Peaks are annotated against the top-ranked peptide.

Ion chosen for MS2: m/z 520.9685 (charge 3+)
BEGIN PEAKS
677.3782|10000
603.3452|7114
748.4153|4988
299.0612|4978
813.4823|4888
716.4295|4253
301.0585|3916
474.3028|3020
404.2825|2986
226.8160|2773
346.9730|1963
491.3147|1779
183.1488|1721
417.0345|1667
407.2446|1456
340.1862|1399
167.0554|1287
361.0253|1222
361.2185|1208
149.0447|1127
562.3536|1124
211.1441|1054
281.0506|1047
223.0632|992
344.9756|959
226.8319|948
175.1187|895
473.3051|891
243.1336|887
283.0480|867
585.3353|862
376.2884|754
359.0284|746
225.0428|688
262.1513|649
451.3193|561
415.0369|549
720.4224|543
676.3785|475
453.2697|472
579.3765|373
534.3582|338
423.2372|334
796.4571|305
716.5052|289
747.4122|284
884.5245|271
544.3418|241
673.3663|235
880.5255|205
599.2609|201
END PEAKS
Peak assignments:
- y1, 175.1187
- y2, 262.1513
- y3, 361.2185
- y4, 474.3028
- y5, 603.3452
- y6, 716.4295
- y7, 813.4823
- y7++, 407.2446
- y8, 884.5245
- b1, 404.2825
- b2, 491.3147
- b3, 562.3536
- b4, 677.3782
- b5, 748.4153
- y5-H2O, 585.3353
- y7-NH3, 796.4571
- b2-H2O, 473.3051
- b3-H2O, 544.3418
- a1, 376.2884
- a3, 534.3582
- a5, 720.4224
- int PL-CO, 183.1488
- int PL, 211.1441
- int LE, 243.1336
- int PLE, 340.1862
- int PLEL, 453.2697
Best hit: (+304.21)-VSADAPLELVSR, firm
PTMs: a TMTpro tag on the N-terminus; Calculated mass: 1559.8844 Da; Cleavages seen: 11 of 11

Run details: Enzyme used for proteolysis: trypsin. The measurements were made on Orbitrap Fusion Lumos.